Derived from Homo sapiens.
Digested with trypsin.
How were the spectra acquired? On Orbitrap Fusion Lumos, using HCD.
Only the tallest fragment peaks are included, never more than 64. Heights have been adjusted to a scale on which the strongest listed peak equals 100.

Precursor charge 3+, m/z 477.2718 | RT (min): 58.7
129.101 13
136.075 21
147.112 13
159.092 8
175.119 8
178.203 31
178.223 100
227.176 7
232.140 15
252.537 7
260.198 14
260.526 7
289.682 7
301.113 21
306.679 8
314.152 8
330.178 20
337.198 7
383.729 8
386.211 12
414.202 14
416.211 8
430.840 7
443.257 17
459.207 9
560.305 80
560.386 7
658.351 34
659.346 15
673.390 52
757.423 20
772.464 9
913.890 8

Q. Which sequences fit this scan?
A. SK(gg)ISQVLGNEIK 99%

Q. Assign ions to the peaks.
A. y1 147.112 | y2 260.198 | y5 560.305 | y6 673.390 | y6^2 337.198 | y7 772.464 | b2 330.178 | b5 658.351 | b6 757.423 | y1-H2O 129.101 | internal-GNE 301.113 | internal-LGNE 414.202

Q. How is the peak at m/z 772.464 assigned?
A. m/z 772.464 represents y7, namely the last 7 residues (VLGNEIK), charge 1+.

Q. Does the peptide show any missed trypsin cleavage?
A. Zero missed sites.